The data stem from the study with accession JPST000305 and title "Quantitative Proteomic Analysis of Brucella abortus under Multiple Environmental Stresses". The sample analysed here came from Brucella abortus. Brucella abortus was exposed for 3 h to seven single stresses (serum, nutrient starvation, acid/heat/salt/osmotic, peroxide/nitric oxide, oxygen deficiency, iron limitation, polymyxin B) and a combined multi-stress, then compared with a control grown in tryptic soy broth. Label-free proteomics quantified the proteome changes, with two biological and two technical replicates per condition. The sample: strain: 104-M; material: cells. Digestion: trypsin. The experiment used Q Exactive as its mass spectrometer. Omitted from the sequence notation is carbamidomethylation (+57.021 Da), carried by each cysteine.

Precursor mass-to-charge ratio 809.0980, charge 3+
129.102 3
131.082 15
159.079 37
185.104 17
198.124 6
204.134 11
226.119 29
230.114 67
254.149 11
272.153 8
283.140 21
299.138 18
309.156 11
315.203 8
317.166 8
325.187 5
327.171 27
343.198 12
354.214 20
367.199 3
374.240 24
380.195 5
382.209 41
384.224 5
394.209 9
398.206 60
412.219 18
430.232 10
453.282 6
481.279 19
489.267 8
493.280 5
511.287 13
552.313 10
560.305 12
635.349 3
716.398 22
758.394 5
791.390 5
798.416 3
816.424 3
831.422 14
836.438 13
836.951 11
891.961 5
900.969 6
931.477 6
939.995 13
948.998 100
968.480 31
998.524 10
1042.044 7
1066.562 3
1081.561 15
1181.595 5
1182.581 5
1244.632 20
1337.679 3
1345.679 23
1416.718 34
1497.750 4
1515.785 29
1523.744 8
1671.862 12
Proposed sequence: SAALSVPQGVVATYIHN[Deamidated]GVADGLGK
Reliability: very strong
Next best: none
Modified residues: deamidation on N17
Chemical formula: C107H173N29O35
Monoisotopic mass: 2424.2649 Da
Mass error: +3.0 ppm
Protein's organism: Brucella abortus
Residues whose order the peaks leave open: S1-A2, P7-Q8, G9-V10, G18-V19, G22-L23, G24-K25
Fragment matches:
m/z 948.998: y19^2+
m/z 230.114: b3
m/z 382.209: int. VPQG
m/z 159.079: b2
m/z 1416.718: y14
m/z 968.480: y10
m/z 226.119: int. PQ
m/z 1515.785: y15
m/z 374.240: y4
m/z 1345.679: y13
m/z 716.398: y8
m/z 283.140: int. PQG
m/z 1244.632: y12
m/z 481.279: int. PQGVV
m/z 412.219: b5-18
m/z 1081.561: y11
m/z 131.082: a2
m/z 831.422: y9
m/z 511.287: b6-18
m/z 836.438: y17^2+
m/z 939.995: y19-18^2+
m/z 1671.862: y17
m/z 560.305: y6
m/z 343.198: b4
m/z 204.134: y2
m/z 552.313: int. PQGVVA
m/z 430.232: b5
m/z 998.524: y20^2+
m/z 315.203: a4
m/z 489.267: y5
m/z 1042.044: y21^2+
m/z 198.124: int. PQ-28
m/z 384.224: int. QGVV
m/z 758.394: y15^2+
m/z 891.961: y18-17^2+
m/z 325.187: b4-18
m/z 129.102: y1-18